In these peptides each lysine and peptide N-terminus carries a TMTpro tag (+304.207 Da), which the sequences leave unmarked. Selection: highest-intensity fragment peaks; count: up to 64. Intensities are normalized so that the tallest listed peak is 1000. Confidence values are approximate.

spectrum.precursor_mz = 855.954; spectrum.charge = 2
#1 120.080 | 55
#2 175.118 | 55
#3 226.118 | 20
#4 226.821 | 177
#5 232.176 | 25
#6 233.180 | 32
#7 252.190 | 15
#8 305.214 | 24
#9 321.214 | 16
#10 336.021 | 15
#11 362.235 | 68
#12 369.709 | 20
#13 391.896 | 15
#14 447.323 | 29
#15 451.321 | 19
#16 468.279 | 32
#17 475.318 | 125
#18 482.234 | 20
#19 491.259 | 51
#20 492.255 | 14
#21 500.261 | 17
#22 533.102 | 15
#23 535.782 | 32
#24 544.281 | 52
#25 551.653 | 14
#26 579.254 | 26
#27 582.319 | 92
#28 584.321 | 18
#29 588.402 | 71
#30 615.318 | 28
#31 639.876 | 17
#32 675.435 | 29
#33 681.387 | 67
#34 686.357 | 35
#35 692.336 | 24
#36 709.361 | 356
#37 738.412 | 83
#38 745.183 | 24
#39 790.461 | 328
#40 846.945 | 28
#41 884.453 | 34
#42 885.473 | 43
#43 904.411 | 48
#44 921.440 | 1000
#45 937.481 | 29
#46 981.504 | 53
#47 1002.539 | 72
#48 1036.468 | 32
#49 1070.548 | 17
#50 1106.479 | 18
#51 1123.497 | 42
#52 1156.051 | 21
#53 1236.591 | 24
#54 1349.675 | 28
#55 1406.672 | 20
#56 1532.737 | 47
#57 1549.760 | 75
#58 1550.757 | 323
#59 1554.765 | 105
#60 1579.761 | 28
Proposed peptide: GLISDPDLNGSYR
Estimated confidence: almost certain, 99%
PTMs: only the fixed ones
Chemical formula: C68[13C]7H120N18[15N]2O25
Explained intensity: 58%
Cleavages seen: 8 of 12
Stretches of unproven order: P6-D7, L8-N9, G10-Y12
Assigned peaks:
175.118 y1
305.214 tag ion
362.235 b1
447.323 a2
475.318 b2
482.234 y4
579.254 y5-NH3
588.402 b3
675.435 b4
692.336 y6-NH3
709.361 y6
790.461 b5
846.945 precursor-H2O^2+
904.411 y8-NH3
921.440 y8
1002.539 b7
1036.468 y9
1106.479 y10-NH3
1123.497 y10
1236.591 y11
1349.675 y12

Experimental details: Enzyme used for proteolysis: trypsin. Source instrument: Orbitrap Fusion Lumos.